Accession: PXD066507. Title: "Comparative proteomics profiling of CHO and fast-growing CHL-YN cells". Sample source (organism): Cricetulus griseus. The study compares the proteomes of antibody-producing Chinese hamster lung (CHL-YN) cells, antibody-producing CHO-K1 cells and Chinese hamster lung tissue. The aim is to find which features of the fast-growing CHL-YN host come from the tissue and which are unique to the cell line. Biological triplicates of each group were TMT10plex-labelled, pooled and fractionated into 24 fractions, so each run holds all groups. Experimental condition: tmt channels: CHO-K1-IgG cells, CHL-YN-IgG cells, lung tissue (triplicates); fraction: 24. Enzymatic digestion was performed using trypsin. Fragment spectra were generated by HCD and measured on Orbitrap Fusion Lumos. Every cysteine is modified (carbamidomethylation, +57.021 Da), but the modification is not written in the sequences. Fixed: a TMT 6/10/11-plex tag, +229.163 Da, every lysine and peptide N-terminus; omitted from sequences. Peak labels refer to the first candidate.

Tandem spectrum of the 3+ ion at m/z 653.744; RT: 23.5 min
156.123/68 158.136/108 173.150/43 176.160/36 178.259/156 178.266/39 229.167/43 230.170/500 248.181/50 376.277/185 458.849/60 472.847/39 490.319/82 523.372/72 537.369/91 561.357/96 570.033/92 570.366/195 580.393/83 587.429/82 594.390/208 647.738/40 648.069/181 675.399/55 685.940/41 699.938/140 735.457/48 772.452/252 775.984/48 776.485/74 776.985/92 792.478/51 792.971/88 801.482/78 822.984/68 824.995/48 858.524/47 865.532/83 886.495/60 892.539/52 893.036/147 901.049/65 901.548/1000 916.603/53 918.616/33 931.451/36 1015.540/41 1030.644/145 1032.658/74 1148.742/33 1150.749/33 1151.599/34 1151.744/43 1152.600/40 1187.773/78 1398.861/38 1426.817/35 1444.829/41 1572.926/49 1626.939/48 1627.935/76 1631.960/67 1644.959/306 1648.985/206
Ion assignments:
230.170 → tag ion
376.277 → y1+
472.847 → b2++
490.319 → y2+
537.369 → b3++
561.357 → y3+
587.429 → b1+
594.390 → b4++
647.738 → precursor-H2O+++
648.069 → precursor-NH3+++
675.399 → y4+
699.938 → b6++
735.457 → b7++
772.452 → y5+
792.478 → b8++
886.495 → y6+
1015.540 → y7+
1187.773 → b4+
1398.861 → b6+
Peptide matches:
1) KKENPNANK [99%]
Chemical formula: C75[13C]16H155N19[15N]4O23
Theoretical neutral mass: 1958.2084 Da
Intensity explained: 34%
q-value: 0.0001